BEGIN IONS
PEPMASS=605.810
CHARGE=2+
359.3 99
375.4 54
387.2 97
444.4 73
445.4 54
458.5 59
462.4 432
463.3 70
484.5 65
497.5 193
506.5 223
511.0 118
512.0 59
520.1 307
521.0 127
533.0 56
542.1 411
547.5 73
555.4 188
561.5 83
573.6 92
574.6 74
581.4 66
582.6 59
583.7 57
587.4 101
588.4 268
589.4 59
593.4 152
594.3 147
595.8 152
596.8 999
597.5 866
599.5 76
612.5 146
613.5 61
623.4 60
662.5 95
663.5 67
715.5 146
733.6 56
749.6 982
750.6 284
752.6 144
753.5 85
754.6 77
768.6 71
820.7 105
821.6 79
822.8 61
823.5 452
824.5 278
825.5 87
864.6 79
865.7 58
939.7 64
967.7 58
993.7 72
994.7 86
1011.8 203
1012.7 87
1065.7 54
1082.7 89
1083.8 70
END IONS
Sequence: KAFDHGPWPR, near certain
Molecular formula: C57H79N17O13
Monoisotopic mass: 1209.6043 Da
Bond coverage: 7 of 9
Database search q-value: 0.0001
Neutral mass: 1209.605 Da
Residues the ladder does not order: W8-R10
Interpreted peaks: 375.4 y6 2+ | 444.4 b4-H2O | 458.5 y3 | 462.4 b4 | 463.3 b4 isotope | 497.5 y8-H2O 2+ | 506.5 y8 2+ | 542.1 y9 2+ | 555.4 y4 | 581.4 b5-H2O | 596.8 prec-H2O 2+ | 599.5 b5 | 612.5 y5 | 613.5 y5 isotope | 749.6 y6 | 750.6 y6 isotope | 753.5 b7 | 864.6 y7 | 1082.7 y9 | 1083.8 y9 isotope

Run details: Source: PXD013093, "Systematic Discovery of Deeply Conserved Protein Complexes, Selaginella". organism=Selaginella moellendorffii. Sample conditions: run type: fraction series; material: green tissue; extract: native protein extract, size exclusion chromatography; fraction: SEC fraction 20. Enzyme: trypsin. Acquisition was done on Orbitrap Fusion Lumos. MS2 resolution: low (0.5 m/z tolerance).